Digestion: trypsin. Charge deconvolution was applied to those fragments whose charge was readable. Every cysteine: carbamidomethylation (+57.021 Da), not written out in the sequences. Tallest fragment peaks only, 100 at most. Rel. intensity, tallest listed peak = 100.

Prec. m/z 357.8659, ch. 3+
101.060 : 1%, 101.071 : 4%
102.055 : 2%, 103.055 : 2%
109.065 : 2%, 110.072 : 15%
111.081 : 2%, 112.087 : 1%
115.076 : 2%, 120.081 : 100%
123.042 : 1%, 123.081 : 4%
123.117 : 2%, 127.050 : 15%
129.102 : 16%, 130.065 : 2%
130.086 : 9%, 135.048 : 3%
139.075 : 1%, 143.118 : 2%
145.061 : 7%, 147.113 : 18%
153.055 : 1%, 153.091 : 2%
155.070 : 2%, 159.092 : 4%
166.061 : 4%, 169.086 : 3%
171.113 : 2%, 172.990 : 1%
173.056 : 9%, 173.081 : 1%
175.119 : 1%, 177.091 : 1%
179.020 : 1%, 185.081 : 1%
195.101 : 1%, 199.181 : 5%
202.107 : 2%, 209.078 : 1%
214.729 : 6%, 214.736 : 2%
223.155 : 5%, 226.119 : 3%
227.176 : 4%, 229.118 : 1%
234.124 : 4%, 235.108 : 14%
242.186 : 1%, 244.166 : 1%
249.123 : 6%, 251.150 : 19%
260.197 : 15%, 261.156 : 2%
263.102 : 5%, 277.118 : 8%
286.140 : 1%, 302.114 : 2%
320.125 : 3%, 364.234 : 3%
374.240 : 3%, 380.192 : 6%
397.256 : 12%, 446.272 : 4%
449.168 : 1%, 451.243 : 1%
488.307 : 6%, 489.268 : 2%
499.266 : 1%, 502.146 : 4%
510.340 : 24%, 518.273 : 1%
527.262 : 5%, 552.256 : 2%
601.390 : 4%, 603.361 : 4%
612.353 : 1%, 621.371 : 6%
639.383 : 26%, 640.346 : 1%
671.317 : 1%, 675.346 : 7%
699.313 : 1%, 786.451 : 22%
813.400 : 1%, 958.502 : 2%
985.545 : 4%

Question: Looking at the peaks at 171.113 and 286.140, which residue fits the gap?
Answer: For a gap of 115.027, the match is aspartate (D), with residue mass 115.027.

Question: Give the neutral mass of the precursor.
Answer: Take the m/z, subtract 1.00728, multiply what remains by 3, and you get 1070.576 Da.

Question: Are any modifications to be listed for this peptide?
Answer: Negative.

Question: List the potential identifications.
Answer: IGDFELHLK
Reliability: very strong

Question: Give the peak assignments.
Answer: 120.081: imm(F), 639.383: y5, 510.340: y4, 786.451: y6, 251.150: LH internal, 147.113: y1, 129.102: y1-H2O, 260.197: y2, 110.072: imm(H), 235.108: DF-CO internal, 397.256: y3, 130.086: y1-NH3, 173.056: GD internal, 277.118: FE internal, 145.061: GD-CO internal, 380.192: ELH internal, 621.371: y5-H2O, 249.123: FE-CO internal, 223.155: LH-CO internal, 263.102: DF internal, 527.262: FELH internal, 364.234: LHL internal, 320.125: GDF internal, 958.502: y8, 143.118: a2, 171.113: b2, 102.055: imm(E), 242.186: y2-H2O, 286.140: b3, 449.168: GDFE internal, 451.243: y7++

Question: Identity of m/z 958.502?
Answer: m/z 958.502 = y8; the last 8 residues (GDFELHLK), charge 1+.

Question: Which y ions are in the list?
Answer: y1, y2, y3, y4, y5, y6, y7 and y8.